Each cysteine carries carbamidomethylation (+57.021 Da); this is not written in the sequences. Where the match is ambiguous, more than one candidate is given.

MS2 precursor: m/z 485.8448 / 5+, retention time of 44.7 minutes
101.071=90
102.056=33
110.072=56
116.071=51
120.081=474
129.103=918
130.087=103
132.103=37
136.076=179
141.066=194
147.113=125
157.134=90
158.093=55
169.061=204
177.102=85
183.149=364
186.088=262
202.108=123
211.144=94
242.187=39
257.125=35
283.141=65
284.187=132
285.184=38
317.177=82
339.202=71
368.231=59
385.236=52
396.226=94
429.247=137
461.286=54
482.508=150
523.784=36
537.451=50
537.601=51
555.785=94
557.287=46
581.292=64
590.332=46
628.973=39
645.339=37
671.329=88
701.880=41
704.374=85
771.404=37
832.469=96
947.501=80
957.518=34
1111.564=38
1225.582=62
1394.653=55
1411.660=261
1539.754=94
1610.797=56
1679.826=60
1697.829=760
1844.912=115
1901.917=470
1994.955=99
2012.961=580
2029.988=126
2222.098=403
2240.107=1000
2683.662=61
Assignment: ANPIQGFSAKWDYDKNEWKK, 99%
Elemental formula: C112H161N29O32; Theoretical neutral mass: 2424.1862 Da; Share of listed intensity explained: 80%; Bond coverage: 17 of 19; Protein: Cytochrome c oxidase subunit 4 isoform 1, mitochondrial (Cox4i1, P19783); Protein's organism: Mus musculus; Stretches of unproven order: A1-N2, W18-K19
Explained peaks: 101.071 is immonium Q; 102.056 is immonium E; 120.081 is immonium F; 129.103 is y1-H2O; 130.087 is y1-NH3; 136.076 is immonium Y; 147.113 is y1; 158.093 is a2; 169.061 is b2-NH3; 183.149 is internal-PI-CO; 186.088 is b2; 211.144 is internal-PI; 283.141 is b3; 339.202 is internal-PIQ; 368.231 is a4; 396.226 is b4; 461.286 is y3; 537.601 is y12 3+; 555.785 is y8 2+; 590.332 is y4; 704.374 is y5; 832.469 is y6; 947.501 is y7; 1111.564 is y18-H2O 2+; 1225.582 is y9; 1394.653 is y10-NH3; 1411.660 is y10; 1539.754 is y11; 1610.797 is y12; 1679.826 is y13-H2O; 1697.829 is y13; 1844.912 is y14; 1901.917 is y15; 2012.961 is y16-NH3; 2029.988 is y16; 2222.098 is y18-H2O; 2240.107 is y18

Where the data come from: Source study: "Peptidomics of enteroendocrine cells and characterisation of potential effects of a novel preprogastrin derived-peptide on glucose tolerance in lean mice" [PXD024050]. Taxonomy: Mus musculus. The peptides were measured without protease digestion. Instrument = Q Exactive.